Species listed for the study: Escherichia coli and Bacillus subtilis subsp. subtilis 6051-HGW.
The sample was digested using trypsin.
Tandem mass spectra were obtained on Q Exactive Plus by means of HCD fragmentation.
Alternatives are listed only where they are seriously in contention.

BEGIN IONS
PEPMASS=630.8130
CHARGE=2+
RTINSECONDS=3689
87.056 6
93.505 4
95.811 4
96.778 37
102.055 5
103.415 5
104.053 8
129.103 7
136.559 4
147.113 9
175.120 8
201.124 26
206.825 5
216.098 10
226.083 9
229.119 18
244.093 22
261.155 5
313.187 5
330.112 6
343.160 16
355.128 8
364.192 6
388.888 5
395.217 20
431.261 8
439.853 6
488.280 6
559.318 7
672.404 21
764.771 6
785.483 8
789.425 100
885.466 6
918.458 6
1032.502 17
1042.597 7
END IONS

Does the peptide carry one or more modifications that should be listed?
Negative.

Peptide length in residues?
Residue count: 11.

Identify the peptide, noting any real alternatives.
VENEPGFEAIR [firm]

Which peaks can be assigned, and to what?
175.120,y_1
488.280,y_4
789.425,y_7
395.217,y_7²⁺
918.458,y_8
1032.502,y_9
229.119,b_2
343.160,b_3
201.124,a_2
216.098,EN-CO internal
226.083,EN-H2O internal
244.093,EN internal
87.056,Imm-N
102.055,Imm-E

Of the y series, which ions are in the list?
y1, y4, y7, y8 and y9.

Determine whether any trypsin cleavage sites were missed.
Zero missed sites.